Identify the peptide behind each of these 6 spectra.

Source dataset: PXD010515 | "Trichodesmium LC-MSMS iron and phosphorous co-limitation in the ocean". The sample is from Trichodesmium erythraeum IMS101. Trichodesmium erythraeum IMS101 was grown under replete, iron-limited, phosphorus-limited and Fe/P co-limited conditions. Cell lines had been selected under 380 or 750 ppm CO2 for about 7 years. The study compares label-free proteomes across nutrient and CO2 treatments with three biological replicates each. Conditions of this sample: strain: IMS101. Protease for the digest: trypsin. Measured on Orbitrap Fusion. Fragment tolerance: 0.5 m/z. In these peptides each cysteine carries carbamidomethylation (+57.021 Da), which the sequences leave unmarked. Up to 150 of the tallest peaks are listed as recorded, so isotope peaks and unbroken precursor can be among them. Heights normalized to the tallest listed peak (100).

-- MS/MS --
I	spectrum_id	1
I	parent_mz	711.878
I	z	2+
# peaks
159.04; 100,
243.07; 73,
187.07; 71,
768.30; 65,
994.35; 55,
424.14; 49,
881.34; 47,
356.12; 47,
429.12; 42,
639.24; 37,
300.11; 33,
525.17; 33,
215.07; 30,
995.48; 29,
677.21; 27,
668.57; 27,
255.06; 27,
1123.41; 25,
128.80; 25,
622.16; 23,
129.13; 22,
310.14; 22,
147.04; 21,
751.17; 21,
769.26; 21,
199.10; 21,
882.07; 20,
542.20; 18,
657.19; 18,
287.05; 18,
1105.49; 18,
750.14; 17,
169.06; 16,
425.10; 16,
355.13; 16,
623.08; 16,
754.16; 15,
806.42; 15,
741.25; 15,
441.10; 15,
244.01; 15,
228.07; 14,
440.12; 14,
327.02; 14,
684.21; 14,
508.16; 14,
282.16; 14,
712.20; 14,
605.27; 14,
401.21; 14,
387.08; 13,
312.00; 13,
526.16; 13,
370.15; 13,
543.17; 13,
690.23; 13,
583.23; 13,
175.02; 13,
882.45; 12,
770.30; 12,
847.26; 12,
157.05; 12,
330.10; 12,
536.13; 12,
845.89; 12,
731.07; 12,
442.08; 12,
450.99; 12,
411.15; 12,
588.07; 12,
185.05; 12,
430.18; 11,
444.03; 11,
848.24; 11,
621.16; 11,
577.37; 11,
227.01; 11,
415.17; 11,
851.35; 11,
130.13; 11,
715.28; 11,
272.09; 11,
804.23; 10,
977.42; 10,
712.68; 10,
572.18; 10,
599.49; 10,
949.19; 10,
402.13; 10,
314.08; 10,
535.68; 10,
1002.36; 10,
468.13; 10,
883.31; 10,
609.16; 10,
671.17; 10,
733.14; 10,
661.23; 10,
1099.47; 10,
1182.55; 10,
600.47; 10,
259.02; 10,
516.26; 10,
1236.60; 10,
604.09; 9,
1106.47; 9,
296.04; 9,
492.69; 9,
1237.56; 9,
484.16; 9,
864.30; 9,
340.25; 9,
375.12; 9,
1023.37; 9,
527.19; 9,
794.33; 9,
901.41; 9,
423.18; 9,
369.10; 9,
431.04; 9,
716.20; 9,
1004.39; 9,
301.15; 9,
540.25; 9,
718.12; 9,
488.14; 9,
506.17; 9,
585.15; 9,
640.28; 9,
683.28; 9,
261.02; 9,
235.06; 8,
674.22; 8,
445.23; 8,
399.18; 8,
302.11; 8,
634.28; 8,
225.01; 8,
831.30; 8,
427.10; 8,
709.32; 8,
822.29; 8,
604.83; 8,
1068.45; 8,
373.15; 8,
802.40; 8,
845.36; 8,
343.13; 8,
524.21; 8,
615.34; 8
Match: SVLELIENTNYK 99%
Assignments: {"147.04": "y1", "310.14": "y2", "424.14": "y3", "525.17": "y4", "639.24": "y5", "768.30": "y6", "881.34": "y7", "994.35": "y8", "1123.41": "y9", "1236.60": "y10", "187.07": "b2", "300.11": "b3", "429.12": "b4", "542.20": "b5", "508.16": "y4-NH3", "622.16": "y5-NH3", "1105.49": "y9-H2O", "169.06": "b2-H2O", "282.16": "b3-H2O", "411.15": "b4-H2O", "524.21": "b5-H2O", "159.04": "a2", "272.09": "a3", "401.21": "a4", "425.10": "y3 iso1", "430.18": "b4 iso1", "526.16": "y4 iso1", "640.28": "y5 iso1", "769.26": "y6 iso1", "995.48": "y8 iso1"}

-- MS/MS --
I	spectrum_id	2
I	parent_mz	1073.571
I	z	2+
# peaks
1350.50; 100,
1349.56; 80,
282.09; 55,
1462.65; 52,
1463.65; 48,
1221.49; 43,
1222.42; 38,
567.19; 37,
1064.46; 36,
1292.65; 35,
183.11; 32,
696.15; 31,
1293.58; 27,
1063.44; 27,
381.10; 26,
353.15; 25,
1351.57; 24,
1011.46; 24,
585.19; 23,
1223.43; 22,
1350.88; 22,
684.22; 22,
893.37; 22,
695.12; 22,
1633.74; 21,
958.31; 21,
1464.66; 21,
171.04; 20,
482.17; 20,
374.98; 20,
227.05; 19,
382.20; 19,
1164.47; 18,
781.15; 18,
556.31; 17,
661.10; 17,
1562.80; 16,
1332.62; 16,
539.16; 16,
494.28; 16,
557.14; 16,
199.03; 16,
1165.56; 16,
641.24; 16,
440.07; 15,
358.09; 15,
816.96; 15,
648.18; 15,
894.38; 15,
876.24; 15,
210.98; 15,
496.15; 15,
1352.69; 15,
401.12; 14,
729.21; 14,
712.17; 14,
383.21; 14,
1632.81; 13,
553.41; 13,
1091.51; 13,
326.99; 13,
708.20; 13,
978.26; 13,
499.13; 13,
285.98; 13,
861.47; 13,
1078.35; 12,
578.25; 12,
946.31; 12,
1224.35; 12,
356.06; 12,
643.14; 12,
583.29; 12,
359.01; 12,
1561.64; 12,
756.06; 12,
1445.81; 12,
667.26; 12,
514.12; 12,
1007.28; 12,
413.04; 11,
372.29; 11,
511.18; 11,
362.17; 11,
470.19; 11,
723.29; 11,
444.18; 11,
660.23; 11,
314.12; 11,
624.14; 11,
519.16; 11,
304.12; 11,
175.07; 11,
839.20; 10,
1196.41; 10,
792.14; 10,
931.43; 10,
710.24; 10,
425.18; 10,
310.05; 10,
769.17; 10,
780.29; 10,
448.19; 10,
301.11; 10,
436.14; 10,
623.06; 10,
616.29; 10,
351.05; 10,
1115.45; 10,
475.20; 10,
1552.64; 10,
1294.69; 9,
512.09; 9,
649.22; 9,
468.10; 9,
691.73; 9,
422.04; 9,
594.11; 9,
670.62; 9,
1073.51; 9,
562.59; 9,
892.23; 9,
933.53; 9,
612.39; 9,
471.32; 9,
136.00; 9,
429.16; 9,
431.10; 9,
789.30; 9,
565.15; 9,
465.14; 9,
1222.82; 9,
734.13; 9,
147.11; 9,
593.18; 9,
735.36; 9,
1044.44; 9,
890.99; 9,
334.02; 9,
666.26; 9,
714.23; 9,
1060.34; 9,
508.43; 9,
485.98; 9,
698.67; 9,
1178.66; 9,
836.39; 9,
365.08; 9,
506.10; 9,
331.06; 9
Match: SDTPIAVIGAGTGLGQCFLIR 99%
Assignments: {"175.07": "y1", "708.20": "y5", "893.37": "y7", "1063.44": "y9", "1164.47": "y10", "1221.49": "y11", "1292.65": "y12", "1349.56": "y13", "1462.65": "y14", "1561.64": "y15", "1632.81": "y16", "816.96": "y16(2+)", "304.12": "b3", "514.12": "b5", "585.19": "b6", "684.22": "b7", "285.98": "b3-H2O", "496.15": "b5-H2O", "567.19": "b6-H2O", "666.26": "b7-H2O", "401.12": "y3 or b4", "836.39": "y6 or b9-H2O", "1064.46": "parent-H2O(2+)", "894.38": "y7 iso1", "1165.56": "y10 iso1", "1222.42": "y11 iso1", "1293.58": "y12 iso1", "1463.65": "y14 iso1"}

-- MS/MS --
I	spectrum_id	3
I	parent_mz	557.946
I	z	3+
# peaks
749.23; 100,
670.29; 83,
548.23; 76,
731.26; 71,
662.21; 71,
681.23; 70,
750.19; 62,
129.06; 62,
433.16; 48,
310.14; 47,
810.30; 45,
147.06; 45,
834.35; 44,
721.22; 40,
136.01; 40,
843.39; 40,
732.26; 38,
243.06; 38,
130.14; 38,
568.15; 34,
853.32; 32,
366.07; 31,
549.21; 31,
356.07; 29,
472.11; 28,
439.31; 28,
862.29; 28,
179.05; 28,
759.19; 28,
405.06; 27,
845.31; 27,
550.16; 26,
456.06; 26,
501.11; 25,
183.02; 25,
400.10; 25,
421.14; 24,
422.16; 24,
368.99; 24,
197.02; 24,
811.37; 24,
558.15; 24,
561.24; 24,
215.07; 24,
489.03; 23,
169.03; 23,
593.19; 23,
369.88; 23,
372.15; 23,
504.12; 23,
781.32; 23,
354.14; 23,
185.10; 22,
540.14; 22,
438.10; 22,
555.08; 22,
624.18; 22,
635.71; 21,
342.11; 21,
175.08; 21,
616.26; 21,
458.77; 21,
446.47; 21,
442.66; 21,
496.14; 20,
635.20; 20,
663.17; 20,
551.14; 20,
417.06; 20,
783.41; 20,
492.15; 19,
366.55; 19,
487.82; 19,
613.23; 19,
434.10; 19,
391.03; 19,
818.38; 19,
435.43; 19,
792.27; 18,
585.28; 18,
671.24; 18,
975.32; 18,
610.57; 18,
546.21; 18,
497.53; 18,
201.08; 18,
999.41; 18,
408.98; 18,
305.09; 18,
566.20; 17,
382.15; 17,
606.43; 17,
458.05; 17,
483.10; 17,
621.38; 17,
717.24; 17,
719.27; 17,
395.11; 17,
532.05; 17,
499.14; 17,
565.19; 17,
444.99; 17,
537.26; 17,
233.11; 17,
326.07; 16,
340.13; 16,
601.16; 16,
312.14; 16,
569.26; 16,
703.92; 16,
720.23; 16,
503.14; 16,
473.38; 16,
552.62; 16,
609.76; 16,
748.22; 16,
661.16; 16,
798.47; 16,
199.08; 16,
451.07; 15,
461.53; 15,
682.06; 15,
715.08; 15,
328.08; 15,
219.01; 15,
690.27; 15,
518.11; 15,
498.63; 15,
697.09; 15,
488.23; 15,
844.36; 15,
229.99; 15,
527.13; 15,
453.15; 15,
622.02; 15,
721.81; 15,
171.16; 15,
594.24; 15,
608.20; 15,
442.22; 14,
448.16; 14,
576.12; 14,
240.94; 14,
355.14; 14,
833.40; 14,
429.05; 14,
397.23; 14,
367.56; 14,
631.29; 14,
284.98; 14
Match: RLYDNSLELEEYK 99%
Assignments: {"147.06": "y1", "310.14": "y2", "568.15": "y4", "681.23": "y5", "810.30": "y6", "433.16": "b3", "548.23": "b4", "662.21": "b5", "749.23": "b6", "862.29": "b7", "496.14": "b8(2+)", "421.14": "y3-H2O", "129.06": "a1 or y1-H2O", "136.01": "Imm-Y", "434.10": "b3 iso1", "549.21": "b4 iso1", "569.26": "y4 iso1", "663.17": "b5 iso1", "682.06": "y5 iso1", "750.19": "b6 iso1", "811.37": "y6 iso1"}

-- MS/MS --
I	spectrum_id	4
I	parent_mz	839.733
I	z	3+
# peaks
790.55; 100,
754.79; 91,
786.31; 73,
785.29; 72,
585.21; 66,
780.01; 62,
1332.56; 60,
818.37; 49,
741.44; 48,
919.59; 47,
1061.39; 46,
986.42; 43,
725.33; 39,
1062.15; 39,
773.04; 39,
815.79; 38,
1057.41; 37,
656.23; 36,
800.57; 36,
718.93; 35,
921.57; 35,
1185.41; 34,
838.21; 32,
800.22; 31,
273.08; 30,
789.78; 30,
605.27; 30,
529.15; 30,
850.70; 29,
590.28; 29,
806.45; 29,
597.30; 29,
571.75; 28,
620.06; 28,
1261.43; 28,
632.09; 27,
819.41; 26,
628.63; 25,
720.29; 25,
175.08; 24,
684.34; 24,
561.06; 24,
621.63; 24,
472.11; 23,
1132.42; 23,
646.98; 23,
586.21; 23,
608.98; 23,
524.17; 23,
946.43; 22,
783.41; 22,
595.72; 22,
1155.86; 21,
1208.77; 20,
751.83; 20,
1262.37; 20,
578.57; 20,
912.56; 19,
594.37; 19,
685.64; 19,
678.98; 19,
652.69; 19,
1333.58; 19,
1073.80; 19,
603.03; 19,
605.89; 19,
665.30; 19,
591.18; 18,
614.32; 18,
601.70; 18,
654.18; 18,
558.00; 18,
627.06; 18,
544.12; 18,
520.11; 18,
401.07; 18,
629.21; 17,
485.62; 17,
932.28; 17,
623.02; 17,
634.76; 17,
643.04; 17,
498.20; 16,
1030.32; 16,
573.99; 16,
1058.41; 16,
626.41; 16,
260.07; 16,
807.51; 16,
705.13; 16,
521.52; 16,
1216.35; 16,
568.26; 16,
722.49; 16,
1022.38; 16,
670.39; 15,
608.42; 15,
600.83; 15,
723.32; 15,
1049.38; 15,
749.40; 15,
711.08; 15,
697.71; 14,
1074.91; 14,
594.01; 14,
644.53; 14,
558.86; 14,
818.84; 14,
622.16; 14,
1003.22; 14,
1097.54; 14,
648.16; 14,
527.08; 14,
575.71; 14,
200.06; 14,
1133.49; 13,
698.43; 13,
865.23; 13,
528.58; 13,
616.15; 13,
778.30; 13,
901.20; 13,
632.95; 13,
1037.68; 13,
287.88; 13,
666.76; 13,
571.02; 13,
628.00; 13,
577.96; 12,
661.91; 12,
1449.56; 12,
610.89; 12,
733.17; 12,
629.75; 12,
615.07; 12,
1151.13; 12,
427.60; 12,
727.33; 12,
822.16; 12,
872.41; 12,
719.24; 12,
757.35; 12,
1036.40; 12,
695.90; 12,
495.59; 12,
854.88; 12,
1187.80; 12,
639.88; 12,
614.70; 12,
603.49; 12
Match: RDAEIAESNAQAEADQVEAESKR 99%
Assignments: {"175.08": "y1", "590.28": "y5", "719.24": "y6", "818.37": "y7", "946.43": "y8", "1061.39": "y9", "1132.42": "y10", "1261.43": "y11", "1332.56": "y12", "666.76": "y12(2+)", "472.11": "b4", "585.21": "b5", "656.23": "b6", "785.29": "b7", "872.41": "b8", "986.42": "b9", "1057.41": "b10", "529.15": "b10(2+)", "1185.41": "b11", "786.31": "b15(2+)", "586.21": "b5 iso1", "1058.41": "b10 iso1", "1133.49": "y10 iso1", "1262.37": "y11 iso1", "1333.58": "y12 iso1"}

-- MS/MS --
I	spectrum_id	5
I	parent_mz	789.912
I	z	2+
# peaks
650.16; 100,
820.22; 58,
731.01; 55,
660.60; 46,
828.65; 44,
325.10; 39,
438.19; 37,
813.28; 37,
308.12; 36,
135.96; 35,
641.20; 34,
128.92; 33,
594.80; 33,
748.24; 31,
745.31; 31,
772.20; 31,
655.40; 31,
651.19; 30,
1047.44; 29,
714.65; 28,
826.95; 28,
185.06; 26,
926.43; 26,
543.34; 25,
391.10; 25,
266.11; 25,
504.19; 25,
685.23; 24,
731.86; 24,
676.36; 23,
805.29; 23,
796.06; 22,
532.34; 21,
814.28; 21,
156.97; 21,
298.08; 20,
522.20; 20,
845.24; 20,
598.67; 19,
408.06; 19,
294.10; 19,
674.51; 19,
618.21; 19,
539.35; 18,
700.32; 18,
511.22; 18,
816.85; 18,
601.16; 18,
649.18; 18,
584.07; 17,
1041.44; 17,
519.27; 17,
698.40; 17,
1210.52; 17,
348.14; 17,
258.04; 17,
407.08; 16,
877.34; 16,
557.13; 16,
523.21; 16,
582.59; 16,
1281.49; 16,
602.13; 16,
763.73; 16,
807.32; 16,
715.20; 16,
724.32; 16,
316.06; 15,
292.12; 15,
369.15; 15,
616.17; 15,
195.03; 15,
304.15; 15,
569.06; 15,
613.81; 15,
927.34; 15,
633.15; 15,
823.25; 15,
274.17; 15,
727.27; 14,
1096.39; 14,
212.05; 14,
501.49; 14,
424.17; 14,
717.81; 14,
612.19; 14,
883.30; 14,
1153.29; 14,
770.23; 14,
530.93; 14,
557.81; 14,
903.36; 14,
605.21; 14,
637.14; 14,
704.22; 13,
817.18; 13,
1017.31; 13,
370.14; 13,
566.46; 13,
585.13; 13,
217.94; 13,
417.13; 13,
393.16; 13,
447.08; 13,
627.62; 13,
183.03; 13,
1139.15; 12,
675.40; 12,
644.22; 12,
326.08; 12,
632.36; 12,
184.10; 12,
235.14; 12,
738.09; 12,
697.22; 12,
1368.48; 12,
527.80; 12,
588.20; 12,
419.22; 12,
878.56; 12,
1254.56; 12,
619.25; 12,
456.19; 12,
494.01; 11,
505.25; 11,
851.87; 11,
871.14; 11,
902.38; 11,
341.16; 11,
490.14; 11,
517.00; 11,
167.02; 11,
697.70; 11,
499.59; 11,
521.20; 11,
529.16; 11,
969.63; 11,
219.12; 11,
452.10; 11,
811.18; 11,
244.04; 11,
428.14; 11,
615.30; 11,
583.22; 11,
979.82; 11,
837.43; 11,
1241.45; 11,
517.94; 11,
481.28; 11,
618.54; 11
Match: NPITLNIYPDYQK 99%
Assignments: {"438.19": "y3", "650.16": "y5", "813.28": "y6", "926.43": "y7", "1254.56": "y10", "212.05": "b2", "325.10": "b3", "539.35": "b5", "258.04": "y2-NH3", "195.03": "b2-NH3", "308.12": "b3-NH3", "408.06": "b4-H2O", "521.20": "b5-H2O", "522.20": "b5-NH3", "511.22": "a5", "135.96": "Imm-Y", "651.19": "y5 iso1", "814.28": "y6 iso1", "927.34": "y7 iso1"}

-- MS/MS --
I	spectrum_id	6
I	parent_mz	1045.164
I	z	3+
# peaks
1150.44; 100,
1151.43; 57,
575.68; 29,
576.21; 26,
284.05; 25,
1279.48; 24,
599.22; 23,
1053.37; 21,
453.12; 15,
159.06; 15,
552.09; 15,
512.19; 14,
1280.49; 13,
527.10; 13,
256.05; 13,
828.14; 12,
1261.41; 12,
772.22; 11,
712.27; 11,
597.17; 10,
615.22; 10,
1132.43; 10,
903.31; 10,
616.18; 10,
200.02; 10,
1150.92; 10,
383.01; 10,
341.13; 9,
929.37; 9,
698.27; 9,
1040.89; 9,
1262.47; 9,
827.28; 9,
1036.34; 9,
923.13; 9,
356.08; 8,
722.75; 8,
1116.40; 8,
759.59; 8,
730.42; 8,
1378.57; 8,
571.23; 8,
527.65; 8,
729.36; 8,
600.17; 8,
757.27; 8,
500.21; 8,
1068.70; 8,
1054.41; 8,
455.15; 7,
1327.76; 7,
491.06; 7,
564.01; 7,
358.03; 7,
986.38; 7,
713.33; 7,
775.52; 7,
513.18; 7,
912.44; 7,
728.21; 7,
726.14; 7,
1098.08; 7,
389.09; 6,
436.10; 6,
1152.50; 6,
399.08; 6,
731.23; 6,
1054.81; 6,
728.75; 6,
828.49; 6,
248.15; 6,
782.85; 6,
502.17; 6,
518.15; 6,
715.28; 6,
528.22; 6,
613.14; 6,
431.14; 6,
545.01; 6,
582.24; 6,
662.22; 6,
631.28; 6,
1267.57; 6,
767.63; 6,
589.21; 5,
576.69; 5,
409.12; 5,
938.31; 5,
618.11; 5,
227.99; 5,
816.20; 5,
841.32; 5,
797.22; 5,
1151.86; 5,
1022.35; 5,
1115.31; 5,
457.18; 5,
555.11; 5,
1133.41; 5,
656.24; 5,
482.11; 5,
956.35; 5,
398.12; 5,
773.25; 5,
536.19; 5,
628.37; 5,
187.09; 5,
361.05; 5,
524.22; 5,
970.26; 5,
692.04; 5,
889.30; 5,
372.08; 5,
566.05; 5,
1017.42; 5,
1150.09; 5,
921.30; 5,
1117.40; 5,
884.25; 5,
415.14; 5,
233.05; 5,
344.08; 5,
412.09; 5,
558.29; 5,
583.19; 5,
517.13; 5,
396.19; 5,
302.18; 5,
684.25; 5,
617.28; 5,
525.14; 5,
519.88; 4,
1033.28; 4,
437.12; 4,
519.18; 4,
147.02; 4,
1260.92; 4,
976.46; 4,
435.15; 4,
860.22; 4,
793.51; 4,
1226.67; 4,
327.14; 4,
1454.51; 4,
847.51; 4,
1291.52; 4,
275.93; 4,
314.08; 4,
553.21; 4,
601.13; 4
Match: NLLGM[Oxidation]AIEAGELEDPWVEPPEEVYGMTK 99%
Assignments: {"147.02": "y1", "248.15": "y2", "436.10": "y4", "599.22": "y5", "698.27": "y6", "827.28": "y7", "956.35": "y8", "1053.37": "y9", "1150.44": "y10", "575.68": "y10(2+)", "1279.48": "y11", "1378.57": "y12", "227.99": "b2", "341.13": "b3", "398.12": "b4", "729.36": "b7", "929.37": "b9", "986.38": "b10", "1040.89": "b19(2+)", "938.31": "y8-H2O", "1036.34": "y9-NH3", "1132.43": "y10-H2O", "1261.41": "y11-H2O", "712.27": "b7-NH3", "841.32": "b8-NH3", "200.02": "a2", "527.10": "b5-H2O or y9(2+)", "159.06": "Imm-W", "600.17": "y5 iso1", "1054.41": "y9 iso1", "1280.49": "y11 iso1"}